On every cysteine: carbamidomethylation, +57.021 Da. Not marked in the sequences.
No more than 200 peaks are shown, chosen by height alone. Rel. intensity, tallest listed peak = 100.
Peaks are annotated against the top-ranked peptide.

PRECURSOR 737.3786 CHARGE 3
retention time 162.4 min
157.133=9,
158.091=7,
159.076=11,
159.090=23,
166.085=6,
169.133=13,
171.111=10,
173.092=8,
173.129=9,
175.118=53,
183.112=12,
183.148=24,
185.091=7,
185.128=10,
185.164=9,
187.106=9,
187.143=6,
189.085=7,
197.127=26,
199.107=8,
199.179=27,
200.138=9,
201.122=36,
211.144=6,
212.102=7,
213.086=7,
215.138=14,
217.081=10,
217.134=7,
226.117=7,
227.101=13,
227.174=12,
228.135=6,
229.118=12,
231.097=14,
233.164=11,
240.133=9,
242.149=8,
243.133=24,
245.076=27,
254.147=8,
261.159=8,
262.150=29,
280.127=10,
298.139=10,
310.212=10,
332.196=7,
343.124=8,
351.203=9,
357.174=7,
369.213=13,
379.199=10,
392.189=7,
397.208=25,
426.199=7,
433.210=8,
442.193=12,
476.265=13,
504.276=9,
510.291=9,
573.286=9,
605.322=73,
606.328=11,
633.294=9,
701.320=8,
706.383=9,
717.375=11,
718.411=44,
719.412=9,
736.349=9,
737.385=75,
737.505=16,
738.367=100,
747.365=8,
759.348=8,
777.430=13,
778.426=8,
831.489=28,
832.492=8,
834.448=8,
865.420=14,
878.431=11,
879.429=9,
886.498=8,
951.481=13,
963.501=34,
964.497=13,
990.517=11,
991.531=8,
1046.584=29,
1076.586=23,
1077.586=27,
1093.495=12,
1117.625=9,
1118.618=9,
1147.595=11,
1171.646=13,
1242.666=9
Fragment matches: 605.32 (y5), 175.12 (y1), 718.41 (y6), 262.15 (y2), 1046.58 (y10), 831.49 (y7), 1093.50 (b10), 442.19 (b5-H2O), 606.33 (y5 isotope), 1117.63 (y11), 719.41 (y6 isotope), 573.29 (b6), 504.28 (y4), 832.49 (y7 isotope), 343.12 (b4-H2O), 158.09 (y1-NH3)
Top hit: SGDTVLYDLEAGSALLTLESR (probable)
Calculated monoisotopic mass: 2209.1114 Da; Precursor error: +1.2 ppm; Protein: Striatin-4 (Strn4, P58404); Position in protein: 619-639; Organism: Mus musculus; Neutral mass: 2209.114 Da; Residues the ladder does not order: S1-L6, Y7-E10, G12-A14, L18-E19

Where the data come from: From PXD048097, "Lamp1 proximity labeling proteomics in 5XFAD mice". This one is from Mus musculus. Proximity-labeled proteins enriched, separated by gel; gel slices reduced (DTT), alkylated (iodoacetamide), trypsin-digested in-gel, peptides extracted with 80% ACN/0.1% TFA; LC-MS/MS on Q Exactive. Recorded for this sample: treatment: proximity labeling with Lamp1 bait. The digestion used trypsin. The mass spectrometer used was Q Exactive, with HCD as the fragmentation method.